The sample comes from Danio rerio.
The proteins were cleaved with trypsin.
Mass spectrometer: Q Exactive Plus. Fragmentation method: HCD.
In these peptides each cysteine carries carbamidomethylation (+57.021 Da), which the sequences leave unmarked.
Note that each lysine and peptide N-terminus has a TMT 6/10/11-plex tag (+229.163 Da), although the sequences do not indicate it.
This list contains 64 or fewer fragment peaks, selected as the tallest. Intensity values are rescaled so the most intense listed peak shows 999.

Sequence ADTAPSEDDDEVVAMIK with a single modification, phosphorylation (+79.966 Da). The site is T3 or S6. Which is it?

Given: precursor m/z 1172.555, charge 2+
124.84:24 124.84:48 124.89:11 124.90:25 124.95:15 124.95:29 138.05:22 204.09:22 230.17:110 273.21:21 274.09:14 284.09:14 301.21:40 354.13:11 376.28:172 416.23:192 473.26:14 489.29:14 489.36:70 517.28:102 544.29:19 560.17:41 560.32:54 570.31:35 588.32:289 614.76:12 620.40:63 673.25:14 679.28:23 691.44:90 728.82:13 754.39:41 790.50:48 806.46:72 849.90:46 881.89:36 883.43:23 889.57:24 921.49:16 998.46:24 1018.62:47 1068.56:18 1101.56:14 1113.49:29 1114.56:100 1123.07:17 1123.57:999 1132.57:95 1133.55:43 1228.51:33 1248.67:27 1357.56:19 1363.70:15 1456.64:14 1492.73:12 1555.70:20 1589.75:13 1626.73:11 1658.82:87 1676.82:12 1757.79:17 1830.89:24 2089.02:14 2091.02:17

The modified site is S6, giving ADTAPS(+79.97)EDDDEVVAMIK. Agreement with b3 at 517.28 and b4 at 588.32 is found for S6 but not for T3.

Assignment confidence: 0.99
What each peak is: tag ion = 230.17, a1 = 273.21, b1 = 301.21, y1 = 376.28, b2 = 416.23, a3 = 489.29, y2 = 489.36, b3 = 517.28, a4 = 560.32, b4-H2O = 570.31, b4 = 588.32, y3 = 620.40, y4 = 691.44, b6-H3PO4 = 754.39, y5 = 790.50, b7-H3PO4 = 883.43, y6 = 889.57, b8-H3PO4 = 998.46, y7 = 1018.62, b9-H3PO4 = 1113.49, precursor-H3PO4(2+) = 1123.57, b10-H3PO4 = 1228.51, y9 = 1248.67, b11-H3PO4 = 1357.56, y10 = 1363.70, y11 = 1492.73, b13-H3PO4 = 1555.70, b14-H3PO4 = 1626.73, y13-H3PO4 = 1658.82, b15-H3PO4 = 1757.79, y15-H3PO4 = 1830.89